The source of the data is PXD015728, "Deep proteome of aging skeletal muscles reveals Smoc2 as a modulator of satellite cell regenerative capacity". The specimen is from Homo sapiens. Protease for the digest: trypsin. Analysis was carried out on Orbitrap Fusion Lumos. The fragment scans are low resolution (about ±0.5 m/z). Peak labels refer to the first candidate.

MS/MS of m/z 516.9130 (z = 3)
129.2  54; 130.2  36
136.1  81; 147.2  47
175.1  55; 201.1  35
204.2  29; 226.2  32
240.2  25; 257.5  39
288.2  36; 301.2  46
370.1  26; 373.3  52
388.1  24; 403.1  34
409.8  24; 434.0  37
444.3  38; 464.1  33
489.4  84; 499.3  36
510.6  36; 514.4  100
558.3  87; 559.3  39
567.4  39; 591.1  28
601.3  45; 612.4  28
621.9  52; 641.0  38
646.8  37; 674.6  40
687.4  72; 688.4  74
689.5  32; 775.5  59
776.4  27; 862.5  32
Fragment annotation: 175.1 (y1 +R) | 288.2 (y2 +I) | 514.4 (y4 +PE) | 601.3 (y5 +S) | 688.4 (y6 +S) | 775.5 (y7 +S) | 862.5 (y8 +S) | 373.3 (b3 +RTD) | 444.3 (b4 +A) | 558.3 (b5 +N) | 687.4 (b6 +E) | 240.2 (b2-H2O) | 129.2 (a1) | 388.1 (b7(2+) or y7(2+)) | 559.3 (b5 iso1) | 689.5 (y6 iso1) | 776.4 (y7 iso1)
Proposed peptide: RTDANESSSSPEIR
Confidence: confident
Calculated monoisotopic mass: 1547.7176 Da
Error: -0.3 ppm
Organism: Homo sapiens
Measured neutral mass: 1547.717 Da